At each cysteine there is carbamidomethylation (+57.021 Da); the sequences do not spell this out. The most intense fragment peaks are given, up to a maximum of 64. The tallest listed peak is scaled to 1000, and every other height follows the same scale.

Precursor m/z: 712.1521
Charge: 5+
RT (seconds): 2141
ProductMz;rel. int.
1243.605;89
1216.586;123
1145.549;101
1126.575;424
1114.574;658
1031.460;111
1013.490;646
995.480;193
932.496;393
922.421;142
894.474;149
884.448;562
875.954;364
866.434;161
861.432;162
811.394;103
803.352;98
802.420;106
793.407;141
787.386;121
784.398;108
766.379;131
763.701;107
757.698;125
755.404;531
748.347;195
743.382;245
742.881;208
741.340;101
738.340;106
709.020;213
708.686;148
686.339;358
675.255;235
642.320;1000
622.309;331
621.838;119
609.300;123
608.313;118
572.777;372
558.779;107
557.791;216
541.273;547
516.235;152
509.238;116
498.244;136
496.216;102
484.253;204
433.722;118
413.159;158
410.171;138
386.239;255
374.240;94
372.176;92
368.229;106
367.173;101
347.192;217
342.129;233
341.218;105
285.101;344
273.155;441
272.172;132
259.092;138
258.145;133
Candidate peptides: {"M(ox)HQFDKVELVQITKPEDSM(ox)AALEELTGHAEK": 0.99}
Mods: oxidation on M1 and oxidation on M19
Chemical formula: C153H246N40O53S2
Protein's organism: Aliivibrio salmonicida
Precursor neutral mass: 3555.724 Da
Residues the ladder does not order: M1-H2, F4-D5, V7-E8, P15-M19, A29-K31
Ions assigned: 258.145: y_2-H2O; 259.092: int EE; 285.101: b_2; 341.218: int LVQ; 342.129: int PED; 347.192: y_3; 367.173: int TGHA; 372.176: int LEE; 413.159: b_3; 433.722: y_8-H2O 2+; 484.253: y_4; 498.244: y_9-H2O 2+; 516.235: b_8 2+; 541.273: y_5; 572.777: b_9 2+; 622.309: b_10 2+; 642.320: y_6; 675.255: b_5; 686.339: b_11 2+; 742.881: b_12 2+; 743.382: b_12 2+ M+1; 755.404: y_7; 763.701: b_19 3+; 784.398: b_13-H2O 2+; 787.386: b_20 3+; 793.407: b_13 2+; 803.352: b_6; 866.434: y_8-H2O; 884.448: y_8; 922.421: y_17 2+; 995.480: y_9-H2O; 1013.490: y_9; 1031.460: b_8; 1126.575: y_10; 1243.605: b_10

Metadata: The sample was obtained from Aliivibrio salmonicida LFI1238. Recorded for this sample: strain: LFI1238; medium: minimal medium with 1% beta-chitin as sole carbon source; time: mid-exponential phase. The protease here was trypsin. Fragmentation: HCD; instrument: Q Exactive.